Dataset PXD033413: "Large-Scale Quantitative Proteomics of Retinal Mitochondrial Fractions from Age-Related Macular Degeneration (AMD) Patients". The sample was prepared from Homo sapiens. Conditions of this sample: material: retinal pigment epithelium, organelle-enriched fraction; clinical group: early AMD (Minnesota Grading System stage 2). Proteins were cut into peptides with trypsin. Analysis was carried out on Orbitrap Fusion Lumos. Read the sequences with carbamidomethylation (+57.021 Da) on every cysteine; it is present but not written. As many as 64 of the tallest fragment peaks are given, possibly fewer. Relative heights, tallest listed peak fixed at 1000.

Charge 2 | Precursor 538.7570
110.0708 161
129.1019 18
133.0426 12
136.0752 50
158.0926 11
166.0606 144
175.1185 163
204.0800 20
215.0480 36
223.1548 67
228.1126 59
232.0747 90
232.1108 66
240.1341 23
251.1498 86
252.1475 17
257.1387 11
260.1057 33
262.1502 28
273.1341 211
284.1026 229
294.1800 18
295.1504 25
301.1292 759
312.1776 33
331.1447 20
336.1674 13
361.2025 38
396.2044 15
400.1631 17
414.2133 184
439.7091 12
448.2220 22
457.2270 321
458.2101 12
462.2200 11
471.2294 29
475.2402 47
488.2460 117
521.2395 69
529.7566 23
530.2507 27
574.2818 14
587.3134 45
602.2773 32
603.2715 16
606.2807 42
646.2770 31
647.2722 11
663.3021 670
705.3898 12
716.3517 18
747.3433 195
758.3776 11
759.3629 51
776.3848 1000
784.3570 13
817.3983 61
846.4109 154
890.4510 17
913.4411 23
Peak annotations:
110.0708 → Imm-H
136.0752 → Imm-Y
158.0926 → y1-NH3
175.1185 → y1
223.1548 → internal HL-CO
251.1498 → internal HL
273.1341 → a2
295.1504 → y2-NH3
301.1292 → b2
312.1776 → y2
396.2044 → b3-H2O
414.2133 → b3
457.2270 → y7^2+
458.2101 → y3-NH3
471.2294 → b4
475.2402 → y3
529.7566 → precursor-H2O^2+
574.2818 → a5
602.2773 → b5
606.2807 → y4
646.2770 → y5-NH3
663.3021 → y5
759.3629 → y6-NH3
776.3848 → y6
913.4411 → y7
Leading candidate: YHLGMYHR [99%]
Precursor error: -2.5 ppm | Intensity explained: 70% | Bonds covered: 7 of 7 | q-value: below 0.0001 | Source protein: 2-oxoglutarate dehydrogenase complex component E1 (OGDH, Q02218) | Taxon: Homo sapiens | Neutral mass: 1075.499 Da | Residues the ladder does not order: none